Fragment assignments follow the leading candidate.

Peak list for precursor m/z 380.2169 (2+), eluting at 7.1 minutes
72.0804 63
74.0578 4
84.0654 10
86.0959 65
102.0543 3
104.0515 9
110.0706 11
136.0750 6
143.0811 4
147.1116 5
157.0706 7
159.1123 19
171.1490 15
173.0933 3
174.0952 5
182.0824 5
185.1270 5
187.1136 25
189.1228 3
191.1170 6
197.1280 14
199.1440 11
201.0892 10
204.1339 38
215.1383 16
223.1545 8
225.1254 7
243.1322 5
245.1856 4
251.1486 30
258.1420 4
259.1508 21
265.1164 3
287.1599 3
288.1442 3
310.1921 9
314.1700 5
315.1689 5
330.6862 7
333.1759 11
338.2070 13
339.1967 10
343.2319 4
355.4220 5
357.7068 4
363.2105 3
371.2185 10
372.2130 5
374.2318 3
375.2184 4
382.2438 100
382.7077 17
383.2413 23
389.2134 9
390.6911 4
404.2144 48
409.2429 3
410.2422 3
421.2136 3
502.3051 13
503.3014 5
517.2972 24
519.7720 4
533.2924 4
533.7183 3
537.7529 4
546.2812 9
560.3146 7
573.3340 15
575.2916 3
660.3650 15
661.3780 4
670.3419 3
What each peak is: Imm-L/I 86.0959; a(1) 102.0543; y(1) 147.1116; y(2) 204.1339; a(2) 215.1383; b(2)-H2O 225.1254; b(2) 243.1322; y(5)++ 259.1508; int. IAE 314.1700; y(3)-H2O 315.1689; y(3) 333.1759; b(3)-H2O 338.2070; y(4) 404.2144; b(4)-H2O 409.2429; y(5) 517.2972
Putative peptide: ELIAEGK
Confidence: 90%
Other candidates: n/a
Modified residues: none; Calculated monoisotopic mass: 758.4174 Da; Intensity explained: 31%; Bonds covered: 5 of 6; Protein: Tat pathway signal sequence domain protein (MEALZ_2282, G4SU57); Stretches of unproven order: E1-L2

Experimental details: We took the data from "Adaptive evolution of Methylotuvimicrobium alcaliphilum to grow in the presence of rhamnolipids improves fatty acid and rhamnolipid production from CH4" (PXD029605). Organism(s): Methylotuvimicrobium alcaliphilum 20Z. Batch cultures in 10 ml Pi medium (3% NaCl) under methane:air at 30°C; cells harvested at 24 and 48 h, stored at −80°C; whole-proteome digestion and LC-MS/MS per published protocol; label-free NSAF quantification. The sample: material: cells; medium: Pi medium with methane. Peptides were generated by digestion with trypsin. Data acquired on 6550 iFunnel Q-TOF LC/MS.